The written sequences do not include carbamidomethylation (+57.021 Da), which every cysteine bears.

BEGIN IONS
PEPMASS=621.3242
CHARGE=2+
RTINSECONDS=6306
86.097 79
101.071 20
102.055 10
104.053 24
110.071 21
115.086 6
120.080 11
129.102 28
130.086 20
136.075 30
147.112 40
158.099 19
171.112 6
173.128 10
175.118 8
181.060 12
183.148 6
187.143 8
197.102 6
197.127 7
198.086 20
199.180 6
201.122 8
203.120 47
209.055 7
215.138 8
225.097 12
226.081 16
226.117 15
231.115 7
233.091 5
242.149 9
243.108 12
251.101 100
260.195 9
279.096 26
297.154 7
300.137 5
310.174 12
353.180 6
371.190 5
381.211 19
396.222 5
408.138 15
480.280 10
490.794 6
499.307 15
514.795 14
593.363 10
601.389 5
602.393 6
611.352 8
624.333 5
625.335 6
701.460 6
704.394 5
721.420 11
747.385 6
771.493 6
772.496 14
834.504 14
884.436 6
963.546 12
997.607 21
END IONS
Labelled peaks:
147.11 → y1
310.17 → y2
381.21 → y3
480.28 → y4
593.36 → y5
721.42 → y6
834.50 → y7
963.55 → y8
279.10 → b2
408.14 → b3
129.10 → y1-H2O
130.09 → y1-NH3
704.39 → y6-NH3
251.10 → a2
171.11 → VA internal
242.15 → LQ internal
353.18 → ELQ-H2O internal
371.19 → ELQ internal
86.10 → Imm-L/I
101.07 → Imm-Q
102.06 → Imm-E
136.08 → Imm-Y
Rank 1: DYELQLVAYK 0.99
Chemical formula: C58H88N12O18; Precursor error: -0.1 ppm; Explained intensity: 52%; Backbone bonds with an ion: 8 of 9; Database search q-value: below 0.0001; From protein: Plectin b (LOC115567390, A0A671WSJ2); Neutral mass: 1240.634 Da; Residues the ladder does not order: D1-Y2

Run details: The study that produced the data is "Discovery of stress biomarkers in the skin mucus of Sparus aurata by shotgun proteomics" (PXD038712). The sample material stems from Sparus aurata. Sample conditions: material: skin mucus; treatment: repeated net-handling. The enzyme used for digestion was trypsin. The data come from Q Exactive.